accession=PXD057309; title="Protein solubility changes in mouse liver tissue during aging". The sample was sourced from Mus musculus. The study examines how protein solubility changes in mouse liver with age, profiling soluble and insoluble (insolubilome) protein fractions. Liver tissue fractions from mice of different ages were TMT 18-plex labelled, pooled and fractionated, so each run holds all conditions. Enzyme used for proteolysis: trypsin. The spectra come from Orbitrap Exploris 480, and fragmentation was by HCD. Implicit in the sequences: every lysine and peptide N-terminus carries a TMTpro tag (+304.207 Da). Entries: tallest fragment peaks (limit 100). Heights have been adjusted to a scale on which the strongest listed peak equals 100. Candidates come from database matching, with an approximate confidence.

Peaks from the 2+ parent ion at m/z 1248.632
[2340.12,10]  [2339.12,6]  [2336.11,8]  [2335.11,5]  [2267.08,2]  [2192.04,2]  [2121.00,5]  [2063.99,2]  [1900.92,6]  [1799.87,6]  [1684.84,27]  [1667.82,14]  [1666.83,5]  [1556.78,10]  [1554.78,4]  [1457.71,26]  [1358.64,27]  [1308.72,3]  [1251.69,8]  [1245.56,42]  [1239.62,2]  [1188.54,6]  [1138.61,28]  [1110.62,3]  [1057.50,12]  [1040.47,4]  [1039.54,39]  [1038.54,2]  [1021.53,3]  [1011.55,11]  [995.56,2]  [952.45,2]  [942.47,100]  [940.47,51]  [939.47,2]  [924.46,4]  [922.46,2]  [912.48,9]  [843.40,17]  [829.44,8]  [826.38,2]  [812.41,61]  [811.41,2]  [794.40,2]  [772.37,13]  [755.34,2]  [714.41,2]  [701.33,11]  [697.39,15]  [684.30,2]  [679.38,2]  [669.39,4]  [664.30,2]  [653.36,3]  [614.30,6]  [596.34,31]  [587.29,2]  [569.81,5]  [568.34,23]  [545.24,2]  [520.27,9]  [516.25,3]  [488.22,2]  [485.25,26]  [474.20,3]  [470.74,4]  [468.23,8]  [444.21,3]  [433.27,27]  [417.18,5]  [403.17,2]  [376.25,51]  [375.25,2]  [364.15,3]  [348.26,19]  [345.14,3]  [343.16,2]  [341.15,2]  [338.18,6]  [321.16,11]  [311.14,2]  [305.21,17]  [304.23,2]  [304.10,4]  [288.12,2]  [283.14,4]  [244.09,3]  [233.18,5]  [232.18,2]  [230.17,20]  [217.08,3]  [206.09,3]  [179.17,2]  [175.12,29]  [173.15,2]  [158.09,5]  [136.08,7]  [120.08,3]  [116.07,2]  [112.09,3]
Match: AGYTDQVVIGMDVAASEFYR
Estimated probability: 99%
Other candidates: nothing close
PTMs: only the fixed ones; Molecular formula: C105[13C]7H171N25[15N]2O35S; Monoisotopic mass: 2495.2327 Da; Matched intensity: 87%; Bond coverage: 19 of 19; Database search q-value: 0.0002; Protein's organism: Mus musculus; Residues whose order the peaks leave open: none
Interpreted peaks:
112.09  immonium R-NH3
120.08  immonium F
136.08  immonium Y
158.09  y1-NH3
175.12  y1
217.08  int(TD)
244.09  int(DQ)
283.14  int(FY-CO)
288.12  int(ASE)
304.10  int(GMD)
305.21  tag ion
311.14  int(FY)
321.16  y2-NH3
338.18  y2
343.16  int(DQV)
345.14  int(TDQ)
348.26  a1
364.15  int(SEF)
376.25  b1
403.17  int(GMDV)
417.18  int(IGMD)
433.27  b2
444.21  int(TDQV)
468.23  y3-NH3
485.25  y3
568.34  a3
596.34  b3
614.30  y4
669.39  a4
679.38  b4-H2O
684.30  y5-NH3
697.39  b4
701.33  y5
755.34  y6-NH3
772.37  y6
794.40  b5-H2O
812.41  b5
826.38  y7-NH3
843.40  y7
912.48  a6
922.46  b6-H2O
924.46  y8-H2O
940.47  b6
942.47  y8
1011.55  a7
1021.53  b7-H2O
1039.54  b7
1040.47  y9-NH3
1057.50  y9
1110.62  a8
1138.61  b8
1188.54  y10
1239.62  precursor-H2O++
1245.56  y11
1251.69  b9
1308.72  b10
1358.64  y12
1457.71  y13
1554.78  b12
1556.78  y14
1666.83  y15-H2O
1667.82  y15-NH3
1684.84  y15
1799.87  y16
1900.92  y17
2063.99  y18
2121.00  y19